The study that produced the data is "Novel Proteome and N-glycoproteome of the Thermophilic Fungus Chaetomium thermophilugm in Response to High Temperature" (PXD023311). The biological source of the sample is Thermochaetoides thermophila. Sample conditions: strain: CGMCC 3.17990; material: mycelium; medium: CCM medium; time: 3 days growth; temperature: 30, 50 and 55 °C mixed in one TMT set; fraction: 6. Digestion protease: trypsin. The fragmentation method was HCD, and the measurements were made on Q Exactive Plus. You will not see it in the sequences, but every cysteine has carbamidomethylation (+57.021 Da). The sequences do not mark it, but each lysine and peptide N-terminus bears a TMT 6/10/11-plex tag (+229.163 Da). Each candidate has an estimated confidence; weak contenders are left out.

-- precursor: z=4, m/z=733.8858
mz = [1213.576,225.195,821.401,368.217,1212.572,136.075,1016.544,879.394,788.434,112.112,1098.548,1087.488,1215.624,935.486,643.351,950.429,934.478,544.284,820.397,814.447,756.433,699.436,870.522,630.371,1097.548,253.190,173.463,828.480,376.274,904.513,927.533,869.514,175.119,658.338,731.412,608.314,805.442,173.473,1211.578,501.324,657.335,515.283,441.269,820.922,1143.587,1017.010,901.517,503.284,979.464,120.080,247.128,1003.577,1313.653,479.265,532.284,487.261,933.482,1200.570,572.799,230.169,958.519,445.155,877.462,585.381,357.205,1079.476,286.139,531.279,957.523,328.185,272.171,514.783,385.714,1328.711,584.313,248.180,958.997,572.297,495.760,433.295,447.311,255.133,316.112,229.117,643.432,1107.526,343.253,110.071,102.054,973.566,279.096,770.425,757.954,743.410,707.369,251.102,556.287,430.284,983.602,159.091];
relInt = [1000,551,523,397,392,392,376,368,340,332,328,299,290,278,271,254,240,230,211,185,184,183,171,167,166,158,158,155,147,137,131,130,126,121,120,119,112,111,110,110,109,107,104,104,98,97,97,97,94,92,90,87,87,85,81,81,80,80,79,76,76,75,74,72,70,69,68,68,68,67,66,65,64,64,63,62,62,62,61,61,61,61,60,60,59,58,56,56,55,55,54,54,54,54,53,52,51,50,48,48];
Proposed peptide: SLAETGLDYLDLVLIHAPYGGSENR (0.98)
Mods: only the fixed ones | Theoretical neutral mass: 2931.5181 Da | Mass error: -1.4 ppm | Matched intensity: 26% | Backbone bonds with an ion: 15 of 24 | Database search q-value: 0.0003 | Protein: Aldo-keto reductase-like protein (CTHT_0071880, G0SFR8) | Measured neutral mass: 2931.514 Da | Order not fixed by the main ion series: S1-L2, D11-V13, P18-N24
Marked peaks: imm E (102.054) | imm H (110.071) | imm Y (136.075) | y1 (175.119) | tag ion (230.169) | internal GLD (286.139) | internal DLV (328.185) | b2 (430.284) | internal LDLV (441.269) | b3 (501.324) | b4 (630.371) | y12^2 (657.335) | b5 (731.412) | b6-H2O (770.425) | b6 (788.434) | y15^2 (820.922) | y16^2 (877.462) | y8 (879.394) | b7 (901.517) | y9 (950.429) | y17^2 (958.997) | b8 (1016.544) | y10 (1087.488) | y11 (1200.570) | y12 (1313.653)
Likely also present: IWGIEEADAILLVGTNPR (3+, m/z 732.74): y2 (272.171) | y4 (487.261) | y5 (544.284) | y6 (643.351) | b4 (699.436) | y7 (756.433) | b5 (828.480) | y8 (869.514) | b6 (957.523) | b8 (1143.587)